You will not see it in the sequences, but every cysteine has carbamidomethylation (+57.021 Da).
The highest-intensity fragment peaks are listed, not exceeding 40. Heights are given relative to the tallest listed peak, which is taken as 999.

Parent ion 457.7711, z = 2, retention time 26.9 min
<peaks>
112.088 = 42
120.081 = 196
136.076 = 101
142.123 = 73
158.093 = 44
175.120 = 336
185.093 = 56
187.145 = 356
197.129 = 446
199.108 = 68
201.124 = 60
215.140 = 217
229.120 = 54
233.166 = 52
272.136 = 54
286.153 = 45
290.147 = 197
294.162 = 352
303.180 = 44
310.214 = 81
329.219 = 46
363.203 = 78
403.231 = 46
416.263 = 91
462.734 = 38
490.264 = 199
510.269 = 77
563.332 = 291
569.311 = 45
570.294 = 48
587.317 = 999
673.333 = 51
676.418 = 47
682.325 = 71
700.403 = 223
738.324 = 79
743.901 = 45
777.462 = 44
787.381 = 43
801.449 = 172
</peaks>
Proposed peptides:
1) ITLPSIN[Deamidated]R - confident
Modifications: deamidation on N7 | Intensity explained: 72% | Protein match: Triacylglycerol hydrolase DDHD2 (DDHD2, O94830) | Order not shown by the fragments: none
Peak identities: 112.09 (Imm-R-NH3), 158.09 (y1-NH3), 175.12 (y1), 185.09 (int. PS), 187.15 (a2), 197.13 (b2-H2O), 201.12 (int. SI), 215.14 (b2), 229.12 (int. IN[Deamidated]), 272.14 (y2-H2O), 290.15 (y2), 294.16 (y5^2), 310.21 (b3-H2O), 403.23 (y3), 490.26 (y4), 569.31 (y5-H2O), 570.29 (y5-NH3), 587.32 (y5), 700.40 (y6), 801.45 (y7)

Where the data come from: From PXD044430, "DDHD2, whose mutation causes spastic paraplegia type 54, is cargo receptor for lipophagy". The sample was sourced from Homo sapiens. 293T cells transfected with FLAG-DDHD2, treated 24 h with oleic acid, lysed in NP-40; anti-FLAG immunoprecipitation, FLAG peptide elution; LC-MS/MS on Orbitrap Fusion Lumos. The sample: strain: 293T; material: cell lysate; genotype: FLAG-DDHD2 overexpression; treatment: oleic acid; extract: anti-FLAG immunoprecipitation. The proteins were cleaved with trypsin. Acquisition details: instrument Orbitrap Fusion Lumos, fragmentation HCD.